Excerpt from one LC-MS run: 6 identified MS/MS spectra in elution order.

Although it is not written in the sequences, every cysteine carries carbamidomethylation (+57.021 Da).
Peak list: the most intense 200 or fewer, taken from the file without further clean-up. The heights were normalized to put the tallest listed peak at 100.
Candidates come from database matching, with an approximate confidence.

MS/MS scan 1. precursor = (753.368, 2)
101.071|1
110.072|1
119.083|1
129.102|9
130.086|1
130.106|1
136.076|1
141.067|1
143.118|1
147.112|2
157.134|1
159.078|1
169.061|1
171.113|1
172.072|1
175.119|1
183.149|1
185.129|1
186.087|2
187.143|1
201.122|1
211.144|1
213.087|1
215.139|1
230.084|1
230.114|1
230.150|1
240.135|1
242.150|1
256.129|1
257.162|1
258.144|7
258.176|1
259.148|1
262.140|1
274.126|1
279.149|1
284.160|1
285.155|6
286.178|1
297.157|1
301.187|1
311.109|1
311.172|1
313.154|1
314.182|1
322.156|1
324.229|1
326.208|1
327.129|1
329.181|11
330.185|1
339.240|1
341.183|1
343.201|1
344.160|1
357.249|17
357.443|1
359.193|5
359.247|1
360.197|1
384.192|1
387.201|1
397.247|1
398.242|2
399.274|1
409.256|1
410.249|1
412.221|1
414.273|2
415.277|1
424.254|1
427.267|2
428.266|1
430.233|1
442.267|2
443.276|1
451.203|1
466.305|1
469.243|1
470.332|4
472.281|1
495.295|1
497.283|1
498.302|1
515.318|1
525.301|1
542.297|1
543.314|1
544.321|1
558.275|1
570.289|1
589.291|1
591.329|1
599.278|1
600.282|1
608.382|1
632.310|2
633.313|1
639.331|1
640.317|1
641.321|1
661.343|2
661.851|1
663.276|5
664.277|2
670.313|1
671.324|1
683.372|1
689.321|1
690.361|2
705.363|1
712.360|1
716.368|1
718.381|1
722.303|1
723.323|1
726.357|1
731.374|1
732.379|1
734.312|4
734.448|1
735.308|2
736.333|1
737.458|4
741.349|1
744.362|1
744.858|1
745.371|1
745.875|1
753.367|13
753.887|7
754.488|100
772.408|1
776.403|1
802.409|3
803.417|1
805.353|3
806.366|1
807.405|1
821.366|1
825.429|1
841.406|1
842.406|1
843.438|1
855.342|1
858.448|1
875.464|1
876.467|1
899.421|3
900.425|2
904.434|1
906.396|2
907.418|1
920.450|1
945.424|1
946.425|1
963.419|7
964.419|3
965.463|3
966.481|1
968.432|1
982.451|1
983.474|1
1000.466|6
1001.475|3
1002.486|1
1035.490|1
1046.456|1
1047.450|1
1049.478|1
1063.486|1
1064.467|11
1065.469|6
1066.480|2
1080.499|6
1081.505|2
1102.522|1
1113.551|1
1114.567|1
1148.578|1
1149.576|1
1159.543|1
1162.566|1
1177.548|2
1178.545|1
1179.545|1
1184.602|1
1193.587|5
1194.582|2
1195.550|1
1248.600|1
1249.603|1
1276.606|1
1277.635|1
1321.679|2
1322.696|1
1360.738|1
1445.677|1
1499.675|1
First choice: SGLAITGTAAPDEM[Oxidation]R (confident)
Fragment ions: 175.12: y(1) | 230.11: int. GTA | 230.15: a(3) | 240.14: b(3)-H2O | 242.15: int. GLA | 258.14: b(3) | 259.15: b(3) isotope | 286.18: int. AIT | 301.19: a(4) | 311.17: b(4)-H2O | 322.16: y(2) | 329.18: b(4) | 330.19: b(4) isotope | 341.18: int. TAAP | 387.20: y(3)-CH4SO | 414.27: a(5) | 415.28: a(5) isotope | 424.25: b(5)-H2O | 442.27: b(5) | 515.32: a(6) | 525.30: b(6)-H2O | 543.31: b(6) | 544.32: b(6) isotope | 599.28: y(5)-CH4SO | 600.28: y(5)-CH4SO isotope | 663.28: y(5) | 664.28: y(5) isotope | 670.31: y(6)-CH4SO | 683.37: b(8)-H2O | 734.31: y(6) | 741.35: y(7)-CH4SO | 744.36: precursor-H2O++ | 744.86: precursor-NH3++ | 753.37: precursor++ | 805.35: y(7) | 899.42: y(9)-CH4SO | 900.43: y(9)-CH4SO isotope | 906.40: y(8) | 963.42: y(9) | 964.42: y(9) isotope | 1000.47: y(10)-CH4SO | 1001.48: y(10)-CH4SO isotope | 1002.49: y(10)-CH4SO 2nd isotope | 1046.46: y(10)-H2O | 1064.47: y(10) | 1065.47: y(10) isotope | 1066.48: y(10) 2nd isotope | 1113.55: y(11)-CH4SO | 1159.54: y(11)-H2O | 1177.55: y(11) | 1178.55: y(11) isotope | 1179.55: y(11) 2nd isotope | 1248.60: y(12) | 1249.60: y(12) isotope
Probable co-eluting peptide: GQKLDYAVCLPDK/2 at m/z 753.89, with 147.11: y(1) | 186.09: b(2) | 262.14: y(2) | 314.18: b(3) | 359.19: y(3) | 427.27: b(4) | 542.30: b(5) | 632.31: y(5) | 731.37: y(6) | 802.41: y(7) | 875.46: b(8) | 1035.49: b(9) | 1080.50: y(9) | 1148.58: b(10) | 1193.59: y(10) | 1321.68: y(11)

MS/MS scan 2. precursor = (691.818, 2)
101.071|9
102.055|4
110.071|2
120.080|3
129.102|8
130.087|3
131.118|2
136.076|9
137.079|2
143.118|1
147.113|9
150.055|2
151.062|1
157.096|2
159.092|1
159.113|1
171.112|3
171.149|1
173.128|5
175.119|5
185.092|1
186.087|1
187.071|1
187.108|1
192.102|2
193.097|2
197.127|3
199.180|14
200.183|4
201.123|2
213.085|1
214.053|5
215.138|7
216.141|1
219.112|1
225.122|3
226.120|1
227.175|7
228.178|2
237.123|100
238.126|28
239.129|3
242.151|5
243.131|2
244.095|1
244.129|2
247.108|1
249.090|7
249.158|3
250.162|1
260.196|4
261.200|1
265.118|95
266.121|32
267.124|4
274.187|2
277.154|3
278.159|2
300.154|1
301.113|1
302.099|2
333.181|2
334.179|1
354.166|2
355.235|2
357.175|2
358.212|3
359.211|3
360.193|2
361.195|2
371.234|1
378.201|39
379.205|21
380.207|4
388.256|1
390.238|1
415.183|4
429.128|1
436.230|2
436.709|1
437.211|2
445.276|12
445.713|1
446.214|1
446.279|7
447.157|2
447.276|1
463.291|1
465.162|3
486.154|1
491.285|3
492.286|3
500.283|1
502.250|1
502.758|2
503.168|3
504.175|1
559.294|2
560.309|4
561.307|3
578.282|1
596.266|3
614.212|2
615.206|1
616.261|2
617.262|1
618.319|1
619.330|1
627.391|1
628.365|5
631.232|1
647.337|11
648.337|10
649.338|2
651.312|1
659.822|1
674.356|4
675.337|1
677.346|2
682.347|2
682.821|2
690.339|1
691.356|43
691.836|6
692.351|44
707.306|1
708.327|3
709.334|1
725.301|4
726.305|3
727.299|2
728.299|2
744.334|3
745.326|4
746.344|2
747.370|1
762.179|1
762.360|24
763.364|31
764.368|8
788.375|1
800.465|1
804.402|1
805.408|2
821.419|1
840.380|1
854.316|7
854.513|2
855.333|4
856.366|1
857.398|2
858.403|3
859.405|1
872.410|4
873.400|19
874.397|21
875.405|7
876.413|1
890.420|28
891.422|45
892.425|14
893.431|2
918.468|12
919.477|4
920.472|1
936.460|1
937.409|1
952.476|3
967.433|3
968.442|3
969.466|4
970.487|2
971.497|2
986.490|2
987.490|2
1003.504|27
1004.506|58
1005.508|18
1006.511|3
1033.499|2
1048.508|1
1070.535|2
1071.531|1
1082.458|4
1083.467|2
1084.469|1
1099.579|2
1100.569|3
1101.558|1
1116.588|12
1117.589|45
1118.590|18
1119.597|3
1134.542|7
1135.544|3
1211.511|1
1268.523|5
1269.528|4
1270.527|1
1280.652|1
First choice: TM[Oxidation]TDPLGDM[Oxidation]LTR (fairly confident)
Fragment ions: 175.12: y(1) | 185.09: b(2)-CH4SO | 249.09: b(2) | 371.23: y(3)-H2O | 447.16: b(4)-H2O | 465.16: b(4) | 651.31: y(5) | 682.82: precursor-H2O++ | 708.33: y(6) | 709.33: y(6) isotope | 804.40: y(7)-NH3 | 821.42: y(7) | 918.47: y(8) | 919.48: y(8) isotope | 920.47: y(8) 2nd isotope | 1033.50: y(9) | 1134.54: y(10) | 1135.54: y(10) isotope
Probable co-eluting peptide: TYLLQDSDGQIK/2 at m/z 690.85, with 147.11: y(1) | 260.20: y(2) | 265.12: b(2) | 378.20: b(3) | 388.26: y(3) | 445.28: y(4) | 491.29: b(4) | 647.34: y(6) | 762.36: y(7) | 890.42: y(8) | 1003.50: y(9) | 1116.59: y(10)

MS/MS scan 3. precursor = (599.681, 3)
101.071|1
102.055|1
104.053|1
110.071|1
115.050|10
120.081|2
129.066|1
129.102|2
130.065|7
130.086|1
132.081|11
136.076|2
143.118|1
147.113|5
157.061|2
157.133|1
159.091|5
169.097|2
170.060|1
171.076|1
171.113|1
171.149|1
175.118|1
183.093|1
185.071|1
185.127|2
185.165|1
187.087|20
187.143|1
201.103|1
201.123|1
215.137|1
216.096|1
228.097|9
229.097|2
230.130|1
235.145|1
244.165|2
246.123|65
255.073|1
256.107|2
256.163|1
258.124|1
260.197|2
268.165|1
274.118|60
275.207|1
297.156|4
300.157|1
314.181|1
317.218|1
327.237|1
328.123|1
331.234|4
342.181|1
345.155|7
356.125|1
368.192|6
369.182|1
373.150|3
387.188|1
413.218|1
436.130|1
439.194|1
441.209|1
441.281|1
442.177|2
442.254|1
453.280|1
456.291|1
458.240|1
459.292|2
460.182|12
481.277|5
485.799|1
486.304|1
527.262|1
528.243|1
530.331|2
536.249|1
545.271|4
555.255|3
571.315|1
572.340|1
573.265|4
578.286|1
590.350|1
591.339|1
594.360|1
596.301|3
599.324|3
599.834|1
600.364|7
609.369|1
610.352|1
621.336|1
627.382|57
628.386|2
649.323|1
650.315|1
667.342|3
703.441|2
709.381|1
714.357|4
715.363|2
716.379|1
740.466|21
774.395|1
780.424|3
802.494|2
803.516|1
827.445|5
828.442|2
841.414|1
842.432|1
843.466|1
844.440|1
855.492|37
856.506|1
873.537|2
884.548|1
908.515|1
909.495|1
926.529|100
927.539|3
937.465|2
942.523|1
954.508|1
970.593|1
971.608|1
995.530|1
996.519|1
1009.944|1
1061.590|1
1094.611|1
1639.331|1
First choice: TIRPMDLPAVIESVKK (fairly confident)
Fragment ions: 102.06: immonium E | 104.05: immonium M | 129.10: y(1)-H2O | 130.09: y(1)-NH3 | 147.11: y(1) | 187.14: a(2) | 215.14: b(2) | 275.21: y(2) | 485.80: y(9)++ | 486.30: y(9)++ isotope | 572.34: y(5)-H2O | 590.35: y(5) | 591.34: y(11)-NH3++ | 703.44: y(6) | 714.36: b(6) | 715.36: b(6) isotope | 802.49: y(7) | 827.45: b(7) | 828.44: b(7) isotope | 856.51: y(8)-NH3 | 873.54: y(8) | 970.59: y(9) | 995.53: b(9) | 1094.61: b(10)

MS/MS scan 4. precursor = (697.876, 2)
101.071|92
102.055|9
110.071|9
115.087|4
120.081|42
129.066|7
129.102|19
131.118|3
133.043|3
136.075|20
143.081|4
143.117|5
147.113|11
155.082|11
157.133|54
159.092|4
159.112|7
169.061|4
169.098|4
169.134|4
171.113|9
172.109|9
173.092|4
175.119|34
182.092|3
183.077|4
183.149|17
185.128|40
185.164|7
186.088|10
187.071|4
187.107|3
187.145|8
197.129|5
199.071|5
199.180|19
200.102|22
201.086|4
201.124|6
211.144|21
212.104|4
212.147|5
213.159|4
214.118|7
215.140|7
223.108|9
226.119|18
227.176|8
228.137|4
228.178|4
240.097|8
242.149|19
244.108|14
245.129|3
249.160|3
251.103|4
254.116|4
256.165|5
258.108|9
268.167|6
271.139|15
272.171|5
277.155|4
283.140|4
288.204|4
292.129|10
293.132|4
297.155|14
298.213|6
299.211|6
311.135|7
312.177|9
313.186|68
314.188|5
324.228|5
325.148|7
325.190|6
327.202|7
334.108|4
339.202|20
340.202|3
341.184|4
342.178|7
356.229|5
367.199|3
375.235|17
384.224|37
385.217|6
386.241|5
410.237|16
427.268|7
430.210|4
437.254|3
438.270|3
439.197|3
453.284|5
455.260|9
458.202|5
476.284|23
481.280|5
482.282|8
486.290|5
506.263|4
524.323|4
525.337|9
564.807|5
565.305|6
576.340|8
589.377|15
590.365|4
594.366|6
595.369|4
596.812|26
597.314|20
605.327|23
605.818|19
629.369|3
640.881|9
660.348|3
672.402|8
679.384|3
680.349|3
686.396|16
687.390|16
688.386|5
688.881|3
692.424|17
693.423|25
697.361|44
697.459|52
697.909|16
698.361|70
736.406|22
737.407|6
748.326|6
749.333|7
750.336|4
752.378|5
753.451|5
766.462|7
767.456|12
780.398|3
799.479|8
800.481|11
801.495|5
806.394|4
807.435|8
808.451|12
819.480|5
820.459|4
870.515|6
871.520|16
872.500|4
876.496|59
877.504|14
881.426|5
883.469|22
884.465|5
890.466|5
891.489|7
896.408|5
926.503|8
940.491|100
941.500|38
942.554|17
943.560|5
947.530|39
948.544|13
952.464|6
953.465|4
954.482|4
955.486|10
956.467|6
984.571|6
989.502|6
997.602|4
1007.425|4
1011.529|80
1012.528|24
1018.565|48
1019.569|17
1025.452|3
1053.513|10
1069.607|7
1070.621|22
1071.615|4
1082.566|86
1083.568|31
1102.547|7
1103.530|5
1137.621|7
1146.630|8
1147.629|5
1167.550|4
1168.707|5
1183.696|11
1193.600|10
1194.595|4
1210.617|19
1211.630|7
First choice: ALQAAGFM[Oxidation]ITSIR (confident)
Fragment ions: 101.07: immonium Q | 115.09: int. AA-CO | 120.08: immonium F | 129.07: int. AG | 143.08: int. AA | 157.13: a(2) | 172.11: int. QA-CO | 175.12: y(1) | 185.13: b(2) | 187.15: int. IT-CO | 197.13: int. IT-H2O | 200.10: int. QA | 201.12: int. SI | 215.14: int. IT | 242.15: int. LQ | 271.14: int. QAA | 288.20: y(2) | 313.19: b(3) | 314.19: b(3) isotope | 356.23: a(4) | 367.20: b(4)-NH3 | 375.24: y(3) | 384.22: b(4) | 427.27: a(5) | 437.25: b(5)-H2O | 455.26: b(5) | 476.28: y(4) | 506.26: y(9)++ | 596.81: y(11)-H2O++ | 597.31: y(11)-H2O++ isotope | 605.82: y(11)++ | 672.40: y(6)-CH4SO | 736.41: y(6) | 737.41: y(6) isotope | 876.50: y(8)-CH4SO | 877.50: y(8)-CH4SO isotope | 883.47: y(7) | 884.47: y(7) isotope | 940.49: y(8) | 941.50: y(8) isotope | 947.53: y(9)-CH4SO | 1011.53: y(9) | 1012.53: y(9) isotope | 1018.57: y(10)-CH4SO | 1019.57: y(10)-CH4SO isotope | 1082.57: y(10) | 1083.57: y(10) isotope | 1146.63: y(11)-CH4SO | 1147.63: y(11)-CH4SO isotope | 1193.60: y(11)-NH3 | 1194.60: y(11)-NH3 isotope | 1210.62: y(11) | 1211.63: y(11) isotope

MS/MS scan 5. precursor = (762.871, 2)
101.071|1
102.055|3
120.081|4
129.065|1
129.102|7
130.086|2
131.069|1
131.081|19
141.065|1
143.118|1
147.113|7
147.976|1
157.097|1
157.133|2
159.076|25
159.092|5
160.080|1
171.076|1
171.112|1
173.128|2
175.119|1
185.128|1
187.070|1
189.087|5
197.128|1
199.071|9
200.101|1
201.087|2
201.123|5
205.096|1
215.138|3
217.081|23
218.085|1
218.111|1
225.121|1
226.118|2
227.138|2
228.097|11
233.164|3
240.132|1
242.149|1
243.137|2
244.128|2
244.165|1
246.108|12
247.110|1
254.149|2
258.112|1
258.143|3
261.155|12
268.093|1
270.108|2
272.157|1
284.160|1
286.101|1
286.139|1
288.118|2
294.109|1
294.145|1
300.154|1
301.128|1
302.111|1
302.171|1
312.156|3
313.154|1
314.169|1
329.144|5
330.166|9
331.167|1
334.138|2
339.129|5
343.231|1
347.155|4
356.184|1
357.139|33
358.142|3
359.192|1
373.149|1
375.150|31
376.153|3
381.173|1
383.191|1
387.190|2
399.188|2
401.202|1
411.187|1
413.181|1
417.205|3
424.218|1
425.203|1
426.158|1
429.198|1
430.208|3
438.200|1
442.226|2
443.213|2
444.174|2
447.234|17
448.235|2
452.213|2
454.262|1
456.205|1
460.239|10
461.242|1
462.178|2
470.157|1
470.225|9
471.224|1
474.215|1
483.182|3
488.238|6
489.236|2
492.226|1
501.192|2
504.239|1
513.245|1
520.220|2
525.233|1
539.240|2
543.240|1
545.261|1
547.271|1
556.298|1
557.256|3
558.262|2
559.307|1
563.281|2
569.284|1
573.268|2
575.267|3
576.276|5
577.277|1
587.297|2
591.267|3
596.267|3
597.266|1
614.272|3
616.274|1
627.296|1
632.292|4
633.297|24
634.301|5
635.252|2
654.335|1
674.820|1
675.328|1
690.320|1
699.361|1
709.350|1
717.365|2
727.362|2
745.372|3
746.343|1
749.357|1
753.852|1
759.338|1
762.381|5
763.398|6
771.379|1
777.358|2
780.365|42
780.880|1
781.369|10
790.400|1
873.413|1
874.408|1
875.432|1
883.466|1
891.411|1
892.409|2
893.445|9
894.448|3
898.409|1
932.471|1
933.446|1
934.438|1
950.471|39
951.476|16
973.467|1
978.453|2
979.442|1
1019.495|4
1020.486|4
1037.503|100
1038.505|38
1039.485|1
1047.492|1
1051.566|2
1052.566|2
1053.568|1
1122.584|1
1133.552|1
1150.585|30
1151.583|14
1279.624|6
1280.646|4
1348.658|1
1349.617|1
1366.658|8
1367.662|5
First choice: SASEISGIFGEWNK (confident)
Fragment ions: 102.06: immonium E | 120.08: immonium F | 129.10: y(1)-H2O | 130.09: y(1)-NH3 | 131.08: a(2) | 141.07: b(2)-H2O | 143.12: int. GI-CO | 147.11: y(1) | 159.08: b(2) | 159.09: immonium W | 160.08: b(2) isotope | 171.11: int. GI | 173.13: int. IS-CO | 187.07: int. GE | 189.09: int. SE-CO | 199.07: int. SE-H2O | 201.12: int. IS | 205.10: int. FG | 217.08: int. SE | 218.09: int. SE isotope | 218.11: a(3) | 228.10: b(3)-H2O | 240.13: int. ISG-H2O | 244.13: y(2)-NH3 | 246.11: b(3) | 247.11: b(3) isotope | 258.14: int. ISG | 261.16: y(2) | 270.11: int. ASE-H2O | 288.12: int. ASE | 301.13: int. WN | 312.16: int. SEI-H2O | 330.17: int. SEI | 331.17: int. SEI isotope | 334.14: int. FGE | 347.16: a(4) | 357.14: b(4)-H2O | 358.14: b(4)-H2O isotope | 373.15: int. GEW | 375.15: b(4) | 376.15: b(4) isotope | 387.19: int. EISG | 401.20: int. ASEI | 430.21: y(3)-NH3 | 447.23: y(3) | 448.24: y(3) isotope | 460.24: a(5) | 461.24: a(5) isotope | 470.23: b(5)-H2O | 471.22: b(5)-H2O isotope | 488.24: b(5) | 520.22: int. FGEW | 547.27: a(6) | 557.26: b(6)-H2O | 558.26: y(4)-H2O | 575.27: b(6) | 576.28: y(4) | 577.28: y(4) isotope | 614.27: b(7)-H2O | 616.27: y(5)-NH3 | 632.29: b(7) | 633.30: y(5) | 634.30: y(5) isotope | 727.36: b(8)-H2O | 745.37: b(8) | 780.37: y(6) | 781.37: y(6) isotope | 875.43: y(7)-H2O | 893.45: y(7) | 894.45: y(7) isotope | 933.45: y(8)-NH3 | 950.47: y(8) | 951.48: y(8) isotope | 1019.50: y(9)-H2O | 1037.50: y(9) | 1038.51: y(9) isotope | 1133.55: y(10)-NH3 | 1150.59: y(10) | 1151.58: y(10) isotope | 1279.62: y(11) | 1348.66: y(12)-H2O | 1366.66: y(12) | 1367.66: y(12) isotope

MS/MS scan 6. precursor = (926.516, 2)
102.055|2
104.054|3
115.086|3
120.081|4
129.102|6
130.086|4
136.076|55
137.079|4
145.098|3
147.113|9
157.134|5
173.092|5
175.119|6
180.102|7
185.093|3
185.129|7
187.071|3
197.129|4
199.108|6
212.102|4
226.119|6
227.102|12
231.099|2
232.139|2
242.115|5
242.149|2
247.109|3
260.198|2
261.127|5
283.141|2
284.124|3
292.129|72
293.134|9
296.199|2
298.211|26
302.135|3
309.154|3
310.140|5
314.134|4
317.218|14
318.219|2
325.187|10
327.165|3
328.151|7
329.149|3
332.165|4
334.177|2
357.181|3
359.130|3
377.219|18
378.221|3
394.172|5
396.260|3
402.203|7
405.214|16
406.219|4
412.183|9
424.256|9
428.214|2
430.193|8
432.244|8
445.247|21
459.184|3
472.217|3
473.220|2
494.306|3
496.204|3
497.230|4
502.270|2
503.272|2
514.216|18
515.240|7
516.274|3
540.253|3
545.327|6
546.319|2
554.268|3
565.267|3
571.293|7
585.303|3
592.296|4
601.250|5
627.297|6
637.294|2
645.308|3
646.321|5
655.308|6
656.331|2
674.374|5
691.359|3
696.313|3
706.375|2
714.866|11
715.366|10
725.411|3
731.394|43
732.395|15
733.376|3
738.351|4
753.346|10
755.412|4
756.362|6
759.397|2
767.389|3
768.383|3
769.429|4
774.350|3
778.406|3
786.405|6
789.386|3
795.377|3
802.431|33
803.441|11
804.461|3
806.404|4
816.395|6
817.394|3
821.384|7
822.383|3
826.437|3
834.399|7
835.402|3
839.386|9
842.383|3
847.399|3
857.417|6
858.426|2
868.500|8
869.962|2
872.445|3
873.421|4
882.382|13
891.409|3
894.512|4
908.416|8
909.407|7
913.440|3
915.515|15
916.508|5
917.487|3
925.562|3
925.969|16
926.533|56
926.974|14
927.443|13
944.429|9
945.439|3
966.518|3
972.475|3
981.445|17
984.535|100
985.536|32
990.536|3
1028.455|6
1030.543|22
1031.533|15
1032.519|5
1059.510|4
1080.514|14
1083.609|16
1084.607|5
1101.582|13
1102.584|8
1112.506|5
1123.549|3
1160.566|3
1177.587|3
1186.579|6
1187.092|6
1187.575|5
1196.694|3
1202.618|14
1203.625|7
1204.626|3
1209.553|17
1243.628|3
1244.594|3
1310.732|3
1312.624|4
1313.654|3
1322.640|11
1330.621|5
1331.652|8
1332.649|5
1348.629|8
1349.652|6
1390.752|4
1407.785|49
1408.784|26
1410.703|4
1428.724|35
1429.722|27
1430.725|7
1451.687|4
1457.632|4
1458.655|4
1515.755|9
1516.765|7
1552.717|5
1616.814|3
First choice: AIIM[Oxidation]PNLVPPVVTSADAK (fairly confident)
Fragment ions: 104.05: immonium M | 129.10: y(1)-H2O | 130.09: y(1)-NH3 | 147.11: y(1) | 157.13: a(2) | 185.13: b(2) | 296.20: int. PVV | 298.21: b(3) | 325.19: int. PNL | 424.26: int. PNLV | 445.25: b(4) | 592.30: y(6) | 691.36: y(7) | 769.43: b(7) | 868.50: b(8) | 894.51: precursor-CH4SO++ | 966.52: y(10)-H2O | 984.54: y(10) | 985.54: y(10) isotope | 1083.61: y(11) | 1084.61: y(11) isotope | 1196.69: y(12) | 1310.73: y(13) | 1390.75: y(14)-NH3 | 1407.79: y(14) | 1408.78: y(14) isotope
Probable co-eluting peptide: TAETELEVVEGMQFDR/2 at m/z 927.43, with 173.09: b(2) | 175.12: y(1) | 302.14: b(3) | 645.31: b(6) | 696.31: y(5) | 774.35: b(7) | 873.42: b(8) | 882.38: y(7) | 981.45: y(8) | 1080.51: y(9) | 1209.55: y(10) | 1322.64: y(11) | 1451.69: y(12)

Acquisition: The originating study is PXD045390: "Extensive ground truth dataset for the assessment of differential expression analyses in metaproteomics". The protein sample was treated with trypsin for digestion. MS/MS on Orbitrap Exploris 480, fragmentation by HCD.